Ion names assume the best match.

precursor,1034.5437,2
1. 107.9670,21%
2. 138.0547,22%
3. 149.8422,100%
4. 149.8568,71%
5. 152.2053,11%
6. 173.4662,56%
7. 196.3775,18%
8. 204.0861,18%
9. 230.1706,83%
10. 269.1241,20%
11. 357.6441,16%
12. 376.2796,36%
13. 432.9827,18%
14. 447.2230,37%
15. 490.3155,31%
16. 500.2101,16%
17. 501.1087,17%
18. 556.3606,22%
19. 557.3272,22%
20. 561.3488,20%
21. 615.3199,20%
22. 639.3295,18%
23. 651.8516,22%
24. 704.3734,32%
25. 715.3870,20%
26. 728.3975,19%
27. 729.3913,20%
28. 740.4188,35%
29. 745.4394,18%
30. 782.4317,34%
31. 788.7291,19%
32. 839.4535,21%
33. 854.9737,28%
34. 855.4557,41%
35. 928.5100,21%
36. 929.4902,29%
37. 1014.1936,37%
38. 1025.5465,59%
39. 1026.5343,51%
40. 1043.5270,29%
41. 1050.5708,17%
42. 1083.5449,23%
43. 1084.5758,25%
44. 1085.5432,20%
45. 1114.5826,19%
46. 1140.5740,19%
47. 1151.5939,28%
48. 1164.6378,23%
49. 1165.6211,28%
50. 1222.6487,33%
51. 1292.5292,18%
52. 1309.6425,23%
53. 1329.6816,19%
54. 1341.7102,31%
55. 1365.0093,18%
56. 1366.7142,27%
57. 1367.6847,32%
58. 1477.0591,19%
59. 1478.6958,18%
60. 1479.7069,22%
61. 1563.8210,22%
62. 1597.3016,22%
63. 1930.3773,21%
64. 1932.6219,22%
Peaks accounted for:
| m/z | ion |
|---|---|
| 230.1706 | intact tag |
| 1025.5465 | y7 |
| 855.4557 | y5 |
| 447.2230 | b2 |
| 376.2796 | y1 |
| 740.4188 | y4 |
| 490.3155 | y2 |
| 1043.5270 | b8 |
| 928.5100 | b7 |
| 615.3199 | b4 |
| 728.3975 | b5 |
| 1114.5826 | b9 |
| 1140.5740 | y8 |
Sequences that fit:
1. (tmt)-GC(cam)PALTVN(deam)AVDSYNK(tmt) (0.99)
Elemental formula: C84[13C]8H148N20[15N]2O29S | Error: +0.8 ppm | Share of listed intensity explained: 25% | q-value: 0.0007

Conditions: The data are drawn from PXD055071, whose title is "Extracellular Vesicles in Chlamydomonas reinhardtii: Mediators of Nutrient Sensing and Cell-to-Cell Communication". Sample origin: Chlamydomonas reinhardtii. The proteins underwent trypsin digestion. The spectra come from Orbitrap Fusion, and fragmentation was by HCD.